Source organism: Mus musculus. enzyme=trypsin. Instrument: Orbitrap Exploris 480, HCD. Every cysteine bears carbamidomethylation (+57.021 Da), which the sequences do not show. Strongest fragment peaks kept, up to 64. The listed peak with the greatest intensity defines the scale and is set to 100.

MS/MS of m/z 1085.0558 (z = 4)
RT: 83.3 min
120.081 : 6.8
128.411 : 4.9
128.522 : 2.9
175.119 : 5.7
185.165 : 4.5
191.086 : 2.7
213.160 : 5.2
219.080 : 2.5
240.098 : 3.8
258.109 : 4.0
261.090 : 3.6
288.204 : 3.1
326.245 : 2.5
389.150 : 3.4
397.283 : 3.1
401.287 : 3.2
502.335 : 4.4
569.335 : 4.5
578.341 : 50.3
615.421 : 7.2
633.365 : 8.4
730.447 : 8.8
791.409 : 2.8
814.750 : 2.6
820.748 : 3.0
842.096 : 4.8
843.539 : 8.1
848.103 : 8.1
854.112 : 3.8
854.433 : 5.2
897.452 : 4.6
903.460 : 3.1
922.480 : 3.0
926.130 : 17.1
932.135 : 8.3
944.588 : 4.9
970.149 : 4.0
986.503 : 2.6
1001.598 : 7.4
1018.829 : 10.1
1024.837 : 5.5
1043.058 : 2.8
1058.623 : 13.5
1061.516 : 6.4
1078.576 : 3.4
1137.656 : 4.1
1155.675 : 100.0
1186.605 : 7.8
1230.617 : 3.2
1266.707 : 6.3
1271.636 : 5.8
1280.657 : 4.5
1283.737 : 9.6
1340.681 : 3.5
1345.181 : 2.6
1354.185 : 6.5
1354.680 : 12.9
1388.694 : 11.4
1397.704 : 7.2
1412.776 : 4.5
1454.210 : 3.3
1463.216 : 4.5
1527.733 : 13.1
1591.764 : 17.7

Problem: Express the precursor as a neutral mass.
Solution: The neutral mass is 4336.194 Da, from (m/z − 1.00728) × 4.

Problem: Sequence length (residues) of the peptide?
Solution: A total of 38 residues.

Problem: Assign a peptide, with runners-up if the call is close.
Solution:
- VLLALFCHEPCRPLHQLATDSTFSMEQPGGTLDLTLIR, 99%

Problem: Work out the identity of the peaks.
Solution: 120.081: immonium F, 175.119: y_1, 185.165: a_2, 191.086: SM-CO internal, 213.160: b_2, 219.080: SM internal, 240.098: EQ-H2O internal, 258.109: EQ internal, 261.090: ME internal, 288.204: y_2, 326.245: b_3, 389.150: MEQ internal, 397.283: b_4, 401.287: y_3, 502.335: y_4, 569.335: y_11-H2O++, 578.341: y_11++, 615.421: y_5, 633.365: y_12-H2O++, 730.447: y_6, 791.409: b_20+++, 843.539: y_7, 922.480: b_15++, 932.135: b_24+++, 944.588: y_8, 986.503: b_16++, 1001.598: y_9, 1018.829: b_26+++, 1043.058: b_17++, 1058.623: y_10, 1061.516: b_27+++, 1078.576: b_18++, 1137.656: y_11-H2O, 1155.675: y_11, 1186.605: b_20++, 1266.707: y_12-NH3, 1271.636: b_22-H2O++, 1280.657: b_22++, 1283.737: y_12, 1345.181: b_23-H2O++, 1354.185: b_23++, 1354.680: b_23++ isotope, 1388.694: b_24-H2O++, 1397.704: b_24++, 1412.776: y_13, 1454.210: b_25-H2O++, 1463.216: b_25++, 1527.733: b_26++, 1591.764: b_27++

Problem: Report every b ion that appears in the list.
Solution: b2, b3, b4, b15, b16, b17, b18, b20, b22, b23, b24, b25, b26 and b27.